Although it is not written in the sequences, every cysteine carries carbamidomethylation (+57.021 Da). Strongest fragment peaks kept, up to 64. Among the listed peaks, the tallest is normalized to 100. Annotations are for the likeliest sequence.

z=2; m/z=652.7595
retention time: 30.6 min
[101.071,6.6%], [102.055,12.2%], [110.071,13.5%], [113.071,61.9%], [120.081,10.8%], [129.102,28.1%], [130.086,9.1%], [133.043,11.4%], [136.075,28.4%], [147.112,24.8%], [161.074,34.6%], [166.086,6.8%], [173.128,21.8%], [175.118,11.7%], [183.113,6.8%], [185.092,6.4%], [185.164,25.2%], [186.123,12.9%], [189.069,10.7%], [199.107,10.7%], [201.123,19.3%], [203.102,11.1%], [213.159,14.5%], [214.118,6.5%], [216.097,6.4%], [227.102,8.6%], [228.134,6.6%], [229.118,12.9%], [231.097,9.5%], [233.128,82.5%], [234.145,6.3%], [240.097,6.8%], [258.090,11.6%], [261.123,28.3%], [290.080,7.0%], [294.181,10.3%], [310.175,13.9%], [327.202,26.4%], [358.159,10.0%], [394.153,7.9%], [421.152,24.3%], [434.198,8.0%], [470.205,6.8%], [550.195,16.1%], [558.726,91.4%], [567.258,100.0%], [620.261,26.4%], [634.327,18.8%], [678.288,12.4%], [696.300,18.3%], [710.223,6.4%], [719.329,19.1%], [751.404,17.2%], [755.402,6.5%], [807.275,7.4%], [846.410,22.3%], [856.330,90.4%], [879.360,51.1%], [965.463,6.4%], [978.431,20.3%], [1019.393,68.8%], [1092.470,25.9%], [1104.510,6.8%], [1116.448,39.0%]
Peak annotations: imm. E at 102.055, y1-H2O at 129.102, y1-NH3 at 130.086, imm. C(cam) at 133.043, imm. Y at 136.075, y1 at 147.112, a2 at 161.074, b2 at 189.069, internal EP-CO at 199.107, internal EP at 227.102, internal PY-CO at 233.128, internal PC at 258.090, internal PY at 261.123, internal CE at 290.080, y2 at 310.175, internal PYC at 421.152, y3 at 470.205, internal PYCE at 550.195, y8++ at 558.726, y4 at 567.258, y5-H2O at 678.288, y5 at 696.300, internal PYCEPC at 807.275, y6 at 856.330, y7 at 1019.393, y8 at 1116.448
ID: GMPYCEPCYK [99%]
PTMs: only the fixed ones | Calculated mass: 1303.5036 Da | Precursor mass error: +0.7 ppm | Matched intensity: 58% | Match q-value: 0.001 | Protein: PDZ and LIM domain protein 5-like isoform X2 (LOC116308055, A0A6P8J3P7) | Residues: 515-524 | Observed mass: 1303.504 Da | Order taken from the database: G1-M2

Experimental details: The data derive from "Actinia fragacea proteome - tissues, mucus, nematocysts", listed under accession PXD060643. The sample is from Actinia fragacea. Digestion of the proteins employed trypsin. The instrument used was Q Exactive HF.